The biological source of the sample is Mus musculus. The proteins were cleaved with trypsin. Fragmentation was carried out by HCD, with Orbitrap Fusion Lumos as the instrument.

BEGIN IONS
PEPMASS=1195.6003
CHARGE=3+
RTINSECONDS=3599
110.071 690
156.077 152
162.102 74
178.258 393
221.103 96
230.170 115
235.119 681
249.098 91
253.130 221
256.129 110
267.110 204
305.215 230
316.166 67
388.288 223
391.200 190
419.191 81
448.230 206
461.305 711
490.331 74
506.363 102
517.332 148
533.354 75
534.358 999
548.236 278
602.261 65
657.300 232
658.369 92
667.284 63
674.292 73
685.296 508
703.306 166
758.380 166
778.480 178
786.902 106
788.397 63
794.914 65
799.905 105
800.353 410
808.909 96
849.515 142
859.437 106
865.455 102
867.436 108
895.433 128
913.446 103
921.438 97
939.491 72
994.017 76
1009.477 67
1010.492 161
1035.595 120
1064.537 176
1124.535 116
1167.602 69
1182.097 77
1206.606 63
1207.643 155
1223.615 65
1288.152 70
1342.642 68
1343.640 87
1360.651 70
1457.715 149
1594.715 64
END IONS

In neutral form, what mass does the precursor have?
3583.779 Da, where the mass equals 3 times (m/z − 1.00728).

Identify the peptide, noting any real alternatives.
TK[+304.2071]PFAWGDGNHTLFHNPHVNPLPTGYEHP
Est. probability: 99%

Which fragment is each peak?
253.130: y2
602.261: y5
703.306: y6
800.353: y7
913.446: y8
1010.492: y9
1124.535: y10
1223.615: y11
1360.651: y12
1457.715: y13
534.358: b2
778.480: b4
849.515: b5
1035.595: b6
1207.643: b8
758.380: b11²⁺
808.909: b12²⁺
865.455: b13²⁺
1064.537: b16²⁺
1288.152: b20²⁺
235.119: y2-H2O
685.296: y6-H2O
895.433: y8-H2O
1342.642: y12-H2O
1343.640: y12-NH3
517.332: b2-NH3
799.905: b12-H2O²⁺
506.363: a2
249.098: EH-H2O internal
256.129: PTG internal
267.110: EH internal
316.166: PFA internal
419.191: PTGY internal
448.230: NPHV internal
548.236: PTGYE internal
658.369: PHVNPL internal
674.292: PFAWGD internal
110.071: Imm-H
305.215: whole tag

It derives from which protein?
Cytochrome c oxidase subunit 6A2, mitochondrial (Cox6a2, P43023), residues 69 to 97.

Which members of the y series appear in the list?
y2, y5, y6, y7, y8, y9, y10, y11, y12 and y13.

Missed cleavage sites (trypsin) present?
None.